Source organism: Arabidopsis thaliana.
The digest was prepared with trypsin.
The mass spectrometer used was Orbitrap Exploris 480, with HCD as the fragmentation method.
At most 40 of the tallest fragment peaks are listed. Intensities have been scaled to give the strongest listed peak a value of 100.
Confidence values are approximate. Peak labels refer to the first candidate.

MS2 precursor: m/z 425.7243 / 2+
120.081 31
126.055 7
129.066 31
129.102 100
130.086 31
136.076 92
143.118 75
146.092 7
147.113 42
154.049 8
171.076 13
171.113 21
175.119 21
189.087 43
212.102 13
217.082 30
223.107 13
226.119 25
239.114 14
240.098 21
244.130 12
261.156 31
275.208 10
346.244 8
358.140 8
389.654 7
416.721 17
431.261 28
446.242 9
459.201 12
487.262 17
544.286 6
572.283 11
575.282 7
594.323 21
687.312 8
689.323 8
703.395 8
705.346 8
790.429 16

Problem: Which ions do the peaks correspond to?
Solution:
mz,ion
147.113,y1
261.156,y2
431.261,y4
594.323,y5
129.102,y1-H2O
130.086,y1-NH3
244.130,y2-NH3
705.346,y6-NH3
239.114,b2-H2O
240.098,b2-NH3
459.201,b4-H2O
572.283,b5-H2O
687.312,b6-NH3
416.721,parent-H2O^2
136.076,immonium Y

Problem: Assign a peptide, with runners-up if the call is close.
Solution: QQYGLNK
Assignment confidence: very strong
Competing matches: none close

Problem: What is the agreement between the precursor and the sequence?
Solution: The error is -0.5 ppm, given a calculated m/z of 425.7245.

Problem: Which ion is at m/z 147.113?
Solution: The peak at m/z 147.113 is y1: the last residue (K), charge 1+.

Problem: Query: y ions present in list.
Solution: y1, y2, y4 and y5.